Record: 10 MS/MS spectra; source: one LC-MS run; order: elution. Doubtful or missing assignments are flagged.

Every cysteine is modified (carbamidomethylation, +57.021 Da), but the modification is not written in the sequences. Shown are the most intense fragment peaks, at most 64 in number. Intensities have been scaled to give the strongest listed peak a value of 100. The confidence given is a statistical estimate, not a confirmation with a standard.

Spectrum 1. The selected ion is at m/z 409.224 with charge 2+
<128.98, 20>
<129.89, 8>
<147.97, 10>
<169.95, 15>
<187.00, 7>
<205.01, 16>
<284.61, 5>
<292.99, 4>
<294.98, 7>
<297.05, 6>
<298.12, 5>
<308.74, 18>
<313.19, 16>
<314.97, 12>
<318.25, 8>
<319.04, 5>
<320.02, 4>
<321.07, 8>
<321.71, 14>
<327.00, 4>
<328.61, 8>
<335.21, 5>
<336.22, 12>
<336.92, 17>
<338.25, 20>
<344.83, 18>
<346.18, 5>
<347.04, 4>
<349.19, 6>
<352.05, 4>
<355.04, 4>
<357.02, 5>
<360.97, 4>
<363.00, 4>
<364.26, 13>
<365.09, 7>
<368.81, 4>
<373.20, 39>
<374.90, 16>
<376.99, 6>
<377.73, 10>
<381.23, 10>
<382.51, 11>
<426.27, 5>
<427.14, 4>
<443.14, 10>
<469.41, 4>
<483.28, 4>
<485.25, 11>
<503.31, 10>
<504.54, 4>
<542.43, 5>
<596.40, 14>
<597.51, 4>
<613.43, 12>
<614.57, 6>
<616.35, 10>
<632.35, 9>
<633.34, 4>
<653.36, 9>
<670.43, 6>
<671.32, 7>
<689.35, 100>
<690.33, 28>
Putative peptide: KGEKGLGE
Conf.: 99%
Molecular formula: C34H60N10O13
Source protein: Ubiquitin-conjugating enzyme spm2 (spm2, O74983)
Peak annotations: 147.97 (y1+) | 205.01 (y2+) | 318.25 (y3+) | 374.90 (y4+) | 503.31 (y5+) | 632.35 (y6+) | 689.35 (y7+) | 314.97 (b3+) | 443.14 (b4+) | 613.43 (b6+) | 670.43 (b7+) | 187.00 (y2-H2O+) | 357.02 (y4-H2O+) | 485.25 (y5-H2O+) | 671.32 (y7-H2O+) | 297.05 (b3-H2O+) | 483.28 (b5-NH3+) | 653.36 (b7-NH3+) | 614.57 (b6+ iso1) | 633.34 (y6+ iso1) | 690.33 (y7+ iso1)

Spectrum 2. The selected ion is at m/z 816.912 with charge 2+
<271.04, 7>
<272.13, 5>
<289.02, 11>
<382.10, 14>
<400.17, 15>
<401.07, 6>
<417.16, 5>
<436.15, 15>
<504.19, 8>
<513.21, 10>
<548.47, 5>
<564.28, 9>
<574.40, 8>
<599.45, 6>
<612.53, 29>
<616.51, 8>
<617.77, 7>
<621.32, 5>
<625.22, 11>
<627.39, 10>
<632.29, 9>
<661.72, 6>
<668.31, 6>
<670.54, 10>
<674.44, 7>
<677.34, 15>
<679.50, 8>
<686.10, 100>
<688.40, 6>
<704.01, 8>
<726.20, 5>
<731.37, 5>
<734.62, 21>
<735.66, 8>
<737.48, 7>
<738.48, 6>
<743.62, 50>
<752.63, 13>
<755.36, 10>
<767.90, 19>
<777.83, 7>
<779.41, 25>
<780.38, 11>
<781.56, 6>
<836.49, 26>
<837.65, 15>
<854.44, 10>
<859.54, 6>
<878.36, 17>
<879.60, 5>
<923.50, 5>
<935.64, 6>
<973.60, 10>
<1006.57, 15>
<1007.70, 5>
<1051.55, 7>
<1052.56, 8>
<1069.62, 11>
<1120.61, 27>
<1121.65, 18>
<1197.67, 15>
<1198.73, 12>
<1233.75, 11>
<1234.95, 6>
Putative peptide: FDHLNKVSQKCKE
Conf.: 99%
Molecular formula: C70H113N21O22S
Source protein: Eukaryotic translation initiation factor 3 subunit C (nip1, O14164)
Peak annotations: 436.15 (y3+) | 564.28 (y4+) | 779.41 (y6+) | 878.36 (y7+) | 1006.57 (y8+) | 1120.61 (y9+) | 1233.75 (y10+) | 686.10 (y11++) | 400.17 (b3+) | 513.21 (b4+) | 627.39 (b5+) | 755.36 (b6+) | 854.44 (b7+) | 1069.62 (b9+) | 1197.67 (b10+) | 679.50 (b11++) | 674.44 (y5-H2O+) | 382.10 (b3-H2O+) | 737.48 (b6-H2O+) | 836.49 (b7-H2O+) | 923.50 (b8-H2O+) | 1051.55 (b9-H2O+) | 1052.56 (b9-NH3+) | 743.62 (y12++ or b12++) | 780.38 (y6+ iso1) | 837.65 (b7-H2O+ iso1) | 1007.70 (y8+ iso1) | 1121.65 (y9+ iso1) | 1198.73 (b10+ iso1) | 1234.95 (y10+ iso1)

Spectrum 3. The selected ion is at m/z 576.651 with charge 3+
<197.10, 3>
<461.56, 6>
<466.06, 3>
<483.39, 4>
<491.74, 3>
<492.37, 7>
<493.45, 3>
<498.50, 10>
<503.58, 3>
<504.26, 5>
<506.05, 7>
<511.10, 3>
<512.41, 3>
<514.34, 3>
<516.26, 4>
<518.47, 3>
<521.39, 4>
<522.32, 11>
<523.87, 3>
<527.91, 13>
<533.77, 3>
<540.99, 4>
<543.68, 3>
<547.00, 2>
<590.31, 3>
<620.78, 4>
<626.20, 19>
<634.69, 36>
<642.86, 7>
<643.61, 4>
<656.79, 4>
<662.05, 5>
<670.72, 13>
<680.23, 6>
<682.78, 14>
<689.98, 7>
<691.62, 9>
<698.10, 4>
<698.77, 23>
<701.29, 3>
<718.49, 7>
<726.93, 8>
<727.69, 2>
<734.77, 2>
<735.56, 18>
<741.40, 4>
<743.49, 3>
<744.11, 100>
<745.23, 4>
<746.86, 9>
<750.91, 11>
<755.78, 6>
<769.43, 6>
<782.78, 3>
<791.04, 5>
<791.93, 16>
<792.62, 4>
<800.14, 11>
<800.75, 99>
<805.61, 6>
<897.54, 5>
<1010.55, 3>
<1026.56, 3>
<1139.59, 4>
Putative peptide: KLGAIRGGGSLQEKNAE
Conf.: 99%
Molecular formula: C72H126N24O25
Source protein: Uncharacterized protein C458.02c (SPAC458.02c, Q9P3W6)
Peak annotations: 590.31 (y5+) | 718.49 (y6+) | 744.11 (y15++) | 800.75 (y16++) | 483.39 (b5+) | 897.54 (b10+) | 1010.55 (b11+) | 506.05 (b11++) | 634.69 (b13++) | 698.77 (b14++) | 791.04 (b16++) | 527.91 (b16+++) | 701.29 (y6-NH3+) | 670.72 (y13-H2O++) | 746.86 (b15-H2O++ or b15-NH3++)

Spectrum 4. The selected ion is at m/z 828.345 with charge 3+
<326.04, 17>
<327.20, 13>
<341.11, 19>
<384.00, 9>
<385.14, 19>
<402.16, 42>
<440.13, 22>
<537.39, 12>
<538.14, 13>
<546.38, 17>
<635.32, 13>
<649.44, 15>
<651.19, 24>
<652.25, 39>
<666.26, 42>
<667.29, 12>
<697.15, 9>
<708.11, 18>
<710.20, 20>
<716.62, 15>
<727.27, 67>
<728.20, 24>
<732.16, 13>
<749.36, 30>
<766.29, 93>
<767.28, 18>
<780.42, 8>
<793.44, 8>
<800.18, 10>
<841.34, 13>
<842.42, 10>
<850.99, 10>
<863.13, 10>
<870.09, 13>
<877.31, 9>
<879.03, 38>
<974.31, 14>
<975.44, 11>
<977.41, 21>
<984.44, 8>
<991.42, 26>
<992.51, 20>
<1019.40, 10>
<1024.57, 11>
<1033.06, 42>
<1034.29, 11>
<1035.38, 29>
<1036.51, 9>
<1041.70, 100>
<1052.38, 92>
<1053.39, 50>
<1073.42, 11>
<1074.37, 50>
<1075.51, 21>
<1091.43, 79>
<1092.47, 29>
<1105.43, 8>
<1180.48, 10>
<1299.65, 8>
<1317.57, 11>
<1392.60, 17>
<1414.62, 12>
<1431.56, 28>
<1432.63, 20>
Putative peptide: unknown

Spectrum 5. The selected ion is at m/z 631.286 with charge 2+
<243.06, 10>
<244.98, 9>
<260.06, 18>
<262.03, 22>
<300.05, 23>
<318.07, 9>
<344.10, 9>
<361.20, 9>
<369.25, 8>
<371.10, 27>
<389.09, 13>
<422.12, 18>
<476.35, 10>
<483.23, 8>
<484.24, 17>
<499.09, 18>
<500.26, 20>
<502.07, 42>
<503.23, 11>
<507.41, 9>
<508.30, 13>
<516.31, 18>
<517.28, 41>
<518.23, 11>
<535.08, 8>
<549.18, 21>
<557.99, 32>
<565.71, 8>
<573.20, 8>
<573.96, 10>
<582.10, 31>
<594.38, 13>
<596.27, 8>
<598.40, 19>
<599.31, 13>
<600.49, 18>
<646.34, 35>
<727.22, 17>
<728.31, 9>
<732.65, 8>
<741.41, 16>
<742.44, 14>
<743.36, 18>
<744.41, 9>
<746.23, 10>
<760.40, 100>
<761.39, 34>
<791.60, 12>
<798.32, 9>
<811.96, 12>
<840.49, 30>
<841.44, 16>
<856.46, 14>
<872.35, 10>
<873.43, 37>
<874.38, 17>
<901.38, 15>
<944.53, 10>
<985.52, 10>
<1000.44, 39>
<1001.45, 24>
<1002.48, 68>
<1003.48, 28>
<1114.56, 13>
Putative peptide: DDSALNERVNE
Conf.: 99%
Molecular formula: C49H80N16O23
Source protein: Polyadenylate-binding protein, cytoplasmic and nuclear (pab1, P31209)
Peak annotations: 262.03 (y2+) | 361.20 (y3+) | 517.28 (y4+) | 646.34 (y5+) | 760.40 (y6+) | 873.43 (y7+) | 944.53 (y8+) | 516.31 (y9++) | 573.96 (y10++) | 318.07 (b3+) | 389.09 (b4+) | 502.07 (b5+) | 901.38 (b8+) | 1000.44 (b9+) | 1114.56 (b10+) | 557.99 (b10++) | 344.10 (y3-NH3+) | 500.26 (y4-NH3+) | 743.36 (y6-NH3+) | 300.05 (b3-H2O+) | 371.10 (b4-H2O+) | 484.24 (b5-H2O+) | 727.22 (b7-H2O+) | 503.23 (b5+ iso1) | 518.23 (y4+ iso1) | 728.31 (b7-H2O+ iso1) | 744.41 (y6-NH3+ iso1) | 761.39 (y6+ iso1) | 874.38 (y7+ iso1) | 1001.45 (b9+ iso1)

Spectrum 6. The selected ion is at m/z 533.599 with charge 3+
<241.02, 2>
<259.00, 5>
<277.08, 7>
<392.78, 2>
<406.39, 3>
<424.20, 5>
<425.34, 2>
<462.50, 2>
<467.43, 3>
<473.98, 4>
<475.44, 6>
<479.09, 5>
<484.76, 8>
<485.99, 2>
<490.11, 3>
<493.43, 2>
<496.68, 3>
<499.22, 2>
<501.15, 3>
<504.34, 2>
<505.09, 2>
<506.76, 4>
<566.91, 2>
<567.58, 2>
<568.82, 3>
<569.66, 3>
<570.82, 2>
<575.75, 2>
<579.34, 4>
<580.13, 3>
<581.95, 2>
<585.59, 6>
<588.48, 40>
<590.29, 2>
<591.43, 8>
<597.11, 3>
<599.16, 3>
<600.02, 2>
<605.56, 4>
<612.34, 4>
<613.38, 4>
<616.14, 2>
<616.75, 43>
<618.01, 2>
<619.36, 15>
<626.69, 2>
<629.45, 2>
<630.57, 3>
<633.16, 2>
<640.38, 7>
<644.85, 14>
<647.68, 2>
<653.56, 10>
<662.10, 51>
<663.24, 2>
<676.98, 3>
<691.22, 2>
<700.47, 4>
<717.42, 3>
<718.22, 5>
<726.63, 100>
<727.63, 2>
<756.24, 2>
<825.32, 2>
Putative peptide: VSKAAAFDRTQFEE
Conf.: 90%
Molecular formula: C70H107N19O24
Source protein: Putative glycine--tRNA ligase (grs1, Q10179)
Peak annotations: 277.08 (y2+) | 424.20 (y3+) | 588.48 (b11++) | 662.10 (b12++) | 726.63 (b13++) | 484.76 (b13+++)

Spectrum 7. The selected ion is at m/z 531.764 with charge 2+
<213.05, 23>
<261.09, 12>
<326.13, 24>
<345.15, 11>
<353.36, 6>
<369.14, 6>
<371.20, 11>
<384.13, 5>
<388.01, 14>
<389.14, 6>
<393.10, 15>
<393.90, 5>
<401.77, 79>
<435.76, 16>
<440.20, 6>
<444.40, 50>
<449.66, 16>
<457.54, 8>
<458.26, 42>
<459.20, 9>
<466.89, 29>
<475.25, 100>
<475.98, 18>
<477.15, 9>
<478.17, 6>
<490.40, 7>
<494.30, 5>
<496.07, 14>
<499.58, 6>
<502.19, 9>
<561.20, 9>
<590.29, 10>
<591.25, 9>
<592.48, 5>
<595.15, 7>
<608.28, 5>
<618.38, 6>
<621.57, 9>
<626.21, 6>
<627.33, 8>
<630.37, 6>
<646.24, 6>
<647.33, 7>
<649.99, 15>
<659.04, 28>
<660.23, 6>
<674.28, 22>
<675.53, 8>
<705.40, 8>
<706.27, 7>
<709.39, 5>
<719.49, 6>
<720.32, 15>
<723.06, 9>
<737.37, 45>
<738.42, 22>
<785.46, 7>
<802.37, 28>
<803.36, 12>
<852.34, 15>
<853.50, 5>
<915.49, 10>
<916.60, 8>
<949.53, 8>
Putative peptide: LPDPNHQLE
Conf.: 95%
Molecular formula: C46H71N13O16
Source protein: Uncharacterized calcium-binding protein C800.10c (SPBC800.10c, Q9HGL2)
Peak annotations: 261.09 (y2+) | 389.14 (y3+) | 737.37 (y6+) | 369.14 (y6++) | 852.34 (y7+) | 949.53 (y8+) | 475.25 (y8++) | 326.13 (b3+) | 674.28 (b6+) | 802.37 (b7+) | 401.77 (b7++) | 915.49 (b8+) | 458.26 (b8++) | 371.20 (y3-H2O+) | 720.32 (y6-NH3+) | 785.46 (b7-NH3+) | 738.42 (y6+ iso1) | 803.36 (b7+ iso1) | 853.50 (y7+ iso1)

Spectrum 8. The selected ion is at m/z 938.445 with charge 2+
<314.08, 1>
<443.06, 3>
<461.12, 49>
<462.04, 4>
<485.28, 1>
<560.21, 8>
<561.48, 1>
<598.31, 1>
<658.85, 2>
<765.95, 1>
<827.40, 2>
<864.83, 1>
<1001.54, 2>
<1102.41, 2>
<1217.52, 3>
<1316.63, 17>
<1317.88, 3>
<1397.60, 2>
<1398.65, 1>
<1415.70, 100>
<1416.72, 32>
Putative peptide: KAVADLNDSSTDVVPESE
Conf.: 99%
Molecular formula: C77H126N20O34
Source protein: Uncharacterized protein C12G12.07c (SPAC12G12.07c, Q09871)
Peak annotations: 461.12 (y4+) | 560.21 (y5+) | 485.28 (b5+) | 598.31 (b6+) | 827.40 (b8+) | 1001.54 (b10+) | 1102.41 (b11+) | 1217.52 (b12+) | 1316.63 (b13+) | 658.85 (b13++) | 1415.70 (b14+) | 443.06 (y4-H2O+) | 1397.60 (b14-H2O+) | 462.04 (y4+ iso1) | 1416.72 (b14+ iso1)

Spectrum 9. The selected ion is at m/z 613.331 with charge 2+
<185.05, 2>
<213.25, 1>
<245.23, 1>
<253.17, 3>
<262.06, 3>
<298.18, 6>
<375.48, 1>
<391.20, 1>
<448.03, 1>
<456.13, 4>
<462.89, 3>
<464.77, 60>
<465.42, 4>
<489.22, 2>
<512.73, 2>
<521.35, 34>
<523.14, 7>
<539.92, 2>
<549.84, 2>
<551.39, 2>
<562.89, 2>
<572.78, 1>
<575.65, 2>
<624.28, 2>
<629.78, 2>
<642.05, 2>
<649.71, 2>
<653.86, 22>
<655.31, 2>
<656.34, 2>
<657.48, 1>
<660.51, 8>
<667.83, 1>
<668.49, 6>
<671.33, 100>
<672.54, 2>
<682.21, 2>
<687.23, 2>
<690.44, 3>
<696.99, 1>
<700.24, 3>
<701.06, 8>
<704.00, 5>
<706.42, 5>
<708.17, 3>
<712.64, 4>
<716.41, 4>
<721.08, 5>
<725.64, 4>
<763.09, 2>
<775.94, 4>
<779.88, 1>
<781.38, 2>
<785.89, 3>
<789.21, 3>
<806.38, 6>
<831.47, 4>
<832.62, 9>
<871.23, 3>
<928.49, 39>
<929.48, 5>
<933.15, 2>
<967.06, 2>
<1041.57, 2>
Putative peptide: ALLPDLNNARE
Conf.: 98%
Molecular formula: C52H88N16O18
Source protein: NAD-dependent malic enzyme (mae2, P40375)
Peak annotations: 489.22 (y4+) | 716.41 (y6+) | 831.47 (y7+) | 928.49 (y8+) | 464.77 (y8++) | 1041.57 (y9+) | 521.35 (y9++) | 185.05 (b2+) | 298.18 (b3+) | 929.48 (y8+ iso1)

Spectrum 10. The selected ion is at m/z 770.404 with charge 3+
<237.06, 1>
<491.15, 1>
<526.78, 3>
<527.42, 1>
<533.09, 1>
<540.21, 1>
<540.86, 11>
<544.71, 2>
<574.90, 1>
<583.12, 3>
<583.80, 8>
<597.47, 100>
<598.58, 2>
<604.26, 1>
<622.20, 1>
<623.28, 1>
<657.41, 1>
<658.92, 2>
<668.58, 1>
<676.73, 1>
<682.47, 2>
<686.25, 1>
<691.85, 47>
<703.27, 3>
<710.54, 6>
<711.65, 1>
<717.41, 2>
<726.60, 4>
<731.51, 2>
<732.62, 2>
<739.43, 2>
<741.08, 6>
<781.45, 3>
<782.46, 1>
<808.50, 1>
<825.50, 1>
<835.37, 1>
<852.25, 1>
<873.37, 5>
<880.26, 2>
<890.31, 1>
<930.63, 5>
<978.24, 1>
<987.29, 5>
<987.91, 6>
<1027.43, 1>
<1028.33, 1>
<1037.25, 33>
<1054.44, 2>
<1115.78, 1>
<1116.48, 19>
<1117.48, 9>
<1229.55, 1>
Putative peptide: RQVRAQQNVIPEDPLDNVFA
Conf.: 99%
Molecular formula: C100H161N31O32
Source protein: Ribosome biogenesis protein brx1 (brx1, Q9HGL6)
Peak annotations: 1116.48 (y10+) | 540.86 (b9++) | 597.47 (b10++) | 710.54 (b12++) | 544.71 (b14+++) | 930.63 (b16++) | 987.91 (b17++) | 1037.25 (b18++) | 691.85 (b18+++) | 1117.48 (y10+ iso1)

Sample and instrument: Sampled organism(s): Schizosaccharomyces pombe OY26. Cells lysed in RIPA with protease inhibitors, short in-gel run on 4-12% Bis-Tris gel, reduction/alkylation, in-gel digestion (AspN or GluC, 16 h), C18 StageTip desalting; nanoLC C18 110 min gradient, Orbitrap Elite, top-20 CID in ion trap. Recorded for this sample: strain: oy26; material: whole cell lysate; extract: in-gel digest with GluC. Protease for the digest: Glu-C. Acquired on LTQ Orbitrap Elite with CID. The fragment scans are low resolution (about ±0.5 m/z).